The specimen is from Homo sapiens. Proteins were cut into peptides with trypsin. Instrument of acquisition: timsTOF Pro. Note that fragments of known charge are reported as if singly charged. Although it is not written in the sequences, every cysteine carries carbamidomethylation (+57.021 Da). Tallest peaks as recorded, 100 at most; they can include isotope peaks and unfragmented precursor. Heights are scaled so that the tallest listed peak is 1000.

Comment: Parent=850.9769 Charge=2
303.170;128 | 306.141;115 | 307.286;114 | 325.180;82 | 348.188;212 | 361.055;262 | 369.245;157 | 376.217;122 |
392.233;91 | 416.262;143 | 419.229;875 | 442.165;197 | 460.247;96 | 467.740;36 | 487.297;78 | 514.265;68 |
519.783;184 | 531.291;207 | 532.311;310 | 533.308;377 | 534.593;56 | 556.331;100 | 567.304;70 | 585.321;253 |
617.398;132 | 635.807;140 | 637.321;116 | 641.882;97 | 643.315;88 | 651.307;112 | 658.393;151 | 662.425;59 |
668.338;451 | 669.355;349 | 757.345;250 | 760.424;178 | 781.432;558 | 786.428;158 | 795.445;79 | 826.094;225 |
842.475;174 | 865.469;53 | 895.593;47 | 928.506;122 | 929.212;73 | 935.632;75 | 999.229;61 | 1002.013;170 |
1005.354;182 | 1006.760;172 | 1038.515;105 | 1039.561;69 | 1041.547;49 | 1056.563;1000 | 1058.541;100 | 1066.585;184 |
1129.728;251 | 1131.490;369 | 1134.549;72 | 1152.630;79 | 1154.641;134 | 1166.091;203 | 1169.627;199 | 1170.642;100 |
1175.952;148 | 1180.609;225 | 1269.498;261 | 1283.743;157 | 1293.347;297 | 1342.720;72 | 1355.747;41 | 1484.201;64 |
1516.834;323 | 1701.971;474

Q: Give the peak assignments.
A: 416.262 [y3], 531.291 [y4], 668.338 [y5], 781.432 [y6], 928.506 [y7], 1056.563 [y8], 1169.627 [y9], 585.321 [y9++], 1516.834 [y12], 348.188 [b3], 419.229 [b4], 532.311 [b5], 514.265 [y4-NH3], 519.783 [y8-H2O++], 1152.630 [y9-NH3], 842.475 [p-NH3++]

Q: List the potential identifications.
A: LAYAIIQFLHDQLR [0.99]

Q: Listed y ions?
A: y3, y4, y5, y6, y7, y8, y9 and y12.

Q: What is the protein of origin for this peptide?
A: Small glutamine-rich tetratricopeptide repeat-containing protein alpha (SGTA, O43765), residues 7 to 20.